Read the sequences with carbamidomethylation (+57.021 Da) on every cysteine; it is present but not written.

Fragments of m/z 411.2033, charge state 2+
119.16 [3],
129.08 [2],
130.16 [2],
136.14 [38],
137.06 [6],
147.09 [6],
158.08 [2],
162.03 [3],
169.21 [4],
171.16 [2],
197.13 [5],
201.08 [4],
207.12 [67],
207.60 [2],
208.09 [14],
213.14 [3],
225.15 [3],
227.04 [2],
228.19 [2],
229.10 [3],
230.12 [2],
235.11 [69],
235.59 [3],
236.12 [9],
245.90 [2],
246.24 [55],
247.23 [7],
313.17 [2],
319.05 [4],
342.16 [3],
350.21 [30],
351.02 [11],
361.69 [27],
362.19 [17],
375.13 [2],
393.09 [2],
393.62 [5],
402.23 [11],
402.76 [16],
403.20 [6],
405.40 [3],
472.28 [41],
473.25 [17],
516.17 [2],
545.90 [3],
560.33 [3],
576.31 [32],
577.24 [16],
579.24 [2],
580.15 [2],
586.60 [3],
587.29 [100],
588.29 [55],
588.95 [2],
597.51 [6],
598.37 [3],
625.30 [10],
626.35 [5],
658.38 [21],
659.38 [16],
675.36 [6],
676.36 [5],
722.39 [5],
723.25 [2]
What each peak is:
147.09  y1 +K
246.24  y2 +V
375.13  y3 +E
472.28  y4 +P
587.29  y5 +D
658.38  y6 +A
235.11  b2 +YA
350.21  b3 +D
576.31  b5 +PE
675.36  b6 +V
129.08  y1-H2O
130.16  y1-NH3
229.10  y2-NH3
207.12  a2
402.23  p-H2O(2+)
351.02  b3 M+1
473.25  y4 M+1
Putative IDs:
#1 YADPEVK (0.99)
Modified residues: none; Chemical formula: C37H56N8O13; Backbone bonds with an ion: 6 of 6; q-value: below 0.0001; Source protein: Uncharacterized protein (AB1Y20_011271, A0AB34IPY8); Species: Prymnesium parvum

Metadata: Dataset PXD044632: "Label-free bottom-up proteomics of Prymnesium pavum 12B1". The sample was sourced from Prymnesium parvum. Protein cleavage by trypsin. Spectra were acquired by CID fragmentation; the instrument was Orbitrap Fusion. Fragment m/z values are accurate only to about 0.5.